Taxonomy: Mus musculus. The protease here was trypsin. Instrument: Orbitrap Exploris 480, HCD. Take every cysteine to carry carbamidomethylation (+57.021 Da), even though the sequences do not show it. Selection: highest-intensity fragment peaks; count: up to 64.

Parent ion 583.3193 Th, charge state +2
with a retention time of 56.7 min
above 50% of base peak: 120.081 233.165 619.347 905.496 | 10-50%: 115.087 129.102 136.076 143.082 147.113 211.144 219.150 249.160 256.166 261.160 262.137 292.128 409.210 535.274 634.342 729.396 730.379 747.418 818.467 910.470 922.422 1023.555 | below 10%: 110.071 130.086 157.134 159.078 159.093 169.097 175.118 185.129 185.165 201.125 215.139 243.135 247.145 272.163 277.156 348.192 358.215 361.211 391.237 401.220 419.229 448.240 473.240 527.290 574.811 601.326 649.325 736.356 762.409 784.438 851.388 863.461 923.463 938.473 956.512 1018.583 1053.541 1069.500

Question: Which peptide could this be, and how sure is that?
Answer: AALYQPLFDK, very strong

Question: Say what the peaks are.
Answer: y1 147.11, y2 262.14, y3 409.21, y5 619.35, y7 910.47, y8 1023.56, b2 143.08, b3 256.17, b4 419.23, y1-H2O 129.10, y1-NH3 130.09, y6-H2O 729.40, y6-NH3 730.38, b4-H2O 401.22, a2 115.09, a4 391.24, precursor-NH3^2+ 574.81, AL-CO internal 157.13, AL internal 185.13, PL internal 211.14, LF-CO internal 233.17, LY-CO internal 249.16, LF internal 261.16, LY internal 277.16, YQ internal 292.13, ALY internal 348.19, PLF internal 358.22, PLFD internal 473.24, immonium F 120.08, immonium Y 136.08

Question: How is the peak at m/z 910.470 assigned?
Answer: The signal at m/z 910.470 is annotated y7: the last 7 residues (YQPLFDK), charge 1+.

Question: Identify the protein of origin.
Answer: Nucleosome assembly protein 1-like 4 (Nap1l4, Q78ZA7), residues 96 to 105.

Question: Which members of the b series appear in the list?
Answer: b2, b3 and b4.